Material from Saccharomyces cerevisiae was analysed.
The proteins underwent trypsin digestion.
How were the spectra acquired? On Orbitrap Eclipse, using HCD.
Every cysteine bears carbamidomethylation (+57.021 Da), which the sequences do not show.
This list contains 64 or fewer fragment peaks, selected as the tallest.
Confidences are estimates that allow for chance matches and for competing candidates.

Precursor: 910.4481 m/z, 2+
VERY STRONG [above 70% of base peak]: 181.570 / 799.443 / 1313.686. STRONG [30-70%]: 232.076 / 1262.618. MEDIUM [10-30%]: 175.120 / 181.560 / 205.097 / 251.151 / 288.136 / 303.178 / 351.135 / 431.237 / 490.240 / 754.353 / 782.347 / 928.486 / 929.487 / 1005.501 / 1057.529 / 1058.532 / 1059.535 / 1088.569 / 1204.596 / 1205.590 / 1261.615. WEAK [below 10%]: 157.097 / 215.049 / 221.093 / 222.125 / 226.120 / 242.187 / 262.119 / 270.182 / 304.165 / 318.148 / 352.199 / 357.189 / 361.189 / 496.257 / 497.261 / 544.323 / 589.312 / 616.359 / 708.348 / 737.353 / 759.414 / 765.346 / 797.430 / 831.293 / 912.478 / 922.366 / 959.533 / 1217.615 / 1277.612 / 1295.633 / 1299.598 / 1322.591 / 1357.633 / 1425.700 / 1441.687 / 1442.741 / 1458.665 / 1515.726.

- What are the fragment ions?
  y(1) 175.120
y(2) 304.165
y(3) 490.240
y(4) 589.312
y(5) 759.414
y(7) 959.533
y(8) 1088.569
y(10) 1313.686
b(2) 232.076

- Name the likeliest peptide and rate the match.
  1) ACFQPQESIK(+42.01)VWER	99%